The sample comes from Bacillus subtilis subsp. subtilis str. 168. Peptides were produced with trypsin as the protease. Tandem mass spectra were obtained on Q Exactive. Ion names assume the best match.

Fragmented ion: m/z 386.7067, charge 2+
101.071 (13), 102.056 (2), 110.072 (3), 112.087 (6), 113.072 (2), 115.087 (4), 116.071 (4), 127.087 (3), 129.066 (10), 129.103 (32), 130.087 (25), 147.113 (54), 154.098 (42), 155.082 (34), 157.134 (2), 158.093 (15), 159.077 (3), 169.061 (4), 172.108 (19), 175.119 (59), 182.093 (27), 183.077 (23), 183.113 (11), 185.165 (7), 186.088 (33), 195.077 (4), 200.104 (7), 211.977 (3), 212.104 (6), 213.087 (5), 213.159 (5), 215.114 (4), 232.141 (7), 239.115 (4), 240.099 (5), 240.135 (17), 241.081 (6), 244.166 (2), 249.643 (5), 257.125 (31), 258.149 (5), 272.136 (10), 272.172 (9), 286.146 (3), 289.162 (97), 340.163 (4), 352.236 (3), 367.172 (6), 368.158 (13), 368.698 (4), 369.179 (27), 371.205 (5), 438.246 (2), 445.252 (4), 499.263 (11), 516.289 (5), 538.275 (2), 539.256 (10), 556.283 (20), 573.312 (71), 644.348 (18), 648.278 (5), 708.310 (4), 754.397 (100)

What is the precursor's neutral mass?
Taking the proton mass 1.00728 off the m/z and then multiplying by 2 gives 771.399 Da.

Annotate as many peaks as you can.
y1 at 175.12, y2 at 232.14, y3 at 289.16, y5 at 516.29, y6 at 573.31, y7 at 644.35, b2 at 200.10, b3 at 257.13, y1-NH3 at 158.09, y2-NH3 at 215.11, y3-NH3 at 272.14, y4-NH3 at 371.21, y5-NH3 at 499.26, y6-NH3 at 556.28, b2-H2O at 182.09, b2-NH3 at 183.08, b3-H2O at 239.12, b3-NH3 at 240.10, b4-H2O at 367.17, b4-NH3 at 368.16, a1 at 101.07, a2 at 172.11, internal AG at 129.07, internal GQ at 186.09, immonium R-NH3 at 112.09

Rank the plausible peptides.
QAGQVGGR
How sure: almost certain